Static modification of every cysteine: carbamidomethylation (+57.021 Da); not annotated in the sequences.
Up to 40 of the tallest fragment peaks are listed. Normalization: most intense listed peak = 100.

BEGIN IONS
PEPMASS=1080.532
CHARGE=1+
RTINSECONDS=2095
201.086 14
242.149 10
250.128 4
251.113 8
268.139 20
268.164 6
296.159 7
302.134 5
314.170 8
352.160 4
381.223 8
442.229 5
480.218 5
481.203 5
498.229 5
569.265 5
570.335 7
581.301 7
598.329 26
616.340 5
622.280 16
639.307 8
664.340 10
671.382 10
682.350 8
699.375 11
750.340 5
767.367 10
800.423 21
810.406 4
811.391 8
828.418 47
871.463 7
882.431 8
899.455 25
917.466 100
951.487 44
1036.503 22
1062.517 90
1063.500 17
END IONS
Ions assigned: 639.307 -> y5+; 767.367 -> y6+ +Q; 951.487 -> y8+ +AI; 201.086 -> b2+ +EA; 314.170 -> b3+ +I; 442.229 -> b4+ +Q; 598.329 -> b5+ +R; 699.375 -> b6+ +T; 828.418 -> b7+ +E; 899.455 -> b8+ +A; 622.280 -> y5-NH3+; 750.340 -> y6-NH3+; 581.301 -> b5-NH3+; 682.350 -> b6-NH3+; 810.406 -> b7-H2O+; 811.391 -> b7-NH3+; 882.431 -> b8-NH3+; 570.335 -> a5+; 671.382 -> a6+; 800.423 -> a7+; 871.463 -> a8+; 1062.517 -> precursor-H2O+; 1063.500 -> precursor-NH3+; 242.149 -> internal IQ; 302.134 -> internal TEA
Candidate: EAIQRTEAY (high, 99%)
Mods: none | Explained intensity: 66% | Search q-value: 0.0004 | Source protein: Protein transport protein Sec16A (SEC16A, O15027) | Residues: 1778-1786 | Measured neutral mass: 1079.525 Da | Order not fixed by the main ion series: none

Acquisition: Sample conditions: organism: Homo sapiens infected with Mycobacterium bovis BCG; strain: THP-1; material: macrophage-like cells (PMA-differentiated); treatment: infection with BCG-GFP; extract: HLA class I-bound peptides (W6/32 immunoprecipitation); fraction: pooled odd HPLC fractions. Undigested sample; no protease applied. Instrument = Orbitrap Fusion Lumos.